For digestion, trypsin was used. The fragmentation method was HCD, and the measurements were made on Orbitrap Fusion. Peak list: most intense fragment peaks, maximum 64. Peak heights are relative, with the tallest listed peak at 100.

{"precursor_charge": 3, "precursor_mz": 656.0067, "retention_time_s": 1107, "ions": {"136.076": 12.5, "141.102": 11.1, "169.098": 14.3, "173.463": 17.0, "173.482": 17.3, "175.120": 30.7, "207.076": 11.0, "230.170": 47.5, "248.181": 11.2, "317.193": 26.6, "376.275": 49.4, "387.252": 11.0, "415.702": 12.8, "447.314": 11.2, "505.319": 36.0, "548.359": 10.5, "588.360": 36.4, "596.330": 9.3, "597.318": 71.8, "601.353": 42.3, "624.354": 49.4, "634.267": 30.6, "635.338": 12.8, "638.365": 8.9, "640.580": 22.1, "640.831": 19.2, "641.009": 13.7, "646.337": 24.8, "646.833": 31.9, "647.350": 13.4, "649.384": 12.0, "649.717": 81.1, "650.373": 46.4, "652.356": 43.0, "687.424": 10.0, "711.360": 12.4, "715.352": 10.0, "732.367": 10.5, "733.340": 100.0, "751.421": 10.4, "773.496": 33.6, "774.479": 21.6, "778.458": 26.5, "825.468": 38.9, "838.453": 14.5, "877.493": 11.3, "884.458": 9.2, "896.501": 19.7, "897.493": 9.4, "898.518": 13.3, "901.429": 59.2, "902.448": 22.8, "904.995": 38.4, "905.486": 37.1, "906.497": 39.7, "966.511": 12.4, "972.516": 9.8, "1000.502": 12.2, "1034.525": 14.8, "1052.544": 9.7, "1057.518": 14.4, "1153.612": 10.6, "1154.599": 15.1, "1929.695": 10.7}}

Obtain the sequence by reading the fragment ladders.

The precursor at m/z 656.0067 with charge 3+ has a neutral mass of 1964.998 Da.

Beginning at water plus a proton (19.018), read the y ions from the C-terminus:
y1 376.275: +357.257 = K(+229.16)
y2 505.319: +129.044 = E
y3 652.356: +147.037 = M(+15.99)
y4 751.421: +99.065 = V
y5 838.453: +87.032 = S
y 966.511: +128.058 = maybe Q, or A + G; order not shown
MH+ - last y ion: 999.49 = an open gap

b series | from N-terminus | start H+ (1.007):
b 634.267: +633.260 = an open gap
b 733.340: +99.073 = V
b 901.429: +168.089 = maybe A + P; order not shown
b 1000.502: +99.073 = V
b 1057.518: +57.016 = G

Across the two ladders, b 1057.518 to the complement of y 838.453: 71.04 = A

Together the steps give <gap 633.260>V<gap 168.089>VGASVM[Oxidation]EK[TMT6plex], with each open stretch written as its mass.

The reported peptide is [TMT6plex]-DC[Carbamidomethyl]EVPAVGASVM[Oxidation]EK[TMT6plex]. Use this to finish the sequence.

633.260 Da is [TMT6plex]-DC[Carbamidomethyl]E, whose residues add up to 633.263.
168.089 Da is PA, whose residues add up to 168.090.
Its calculated mass is 1964.995 Da, and the precursor gives 1964.998.

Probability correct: 0.99
Peak identities:
b4	733.340
b6	901.429
y1	376.275
intact tag	230.170
y3	652.356
y2	505.319
b3	634.267
y5	838.453
b8	1057.518
y7	966.511
b7	1000.502
y4	751.421
y4-CH4SO	687.424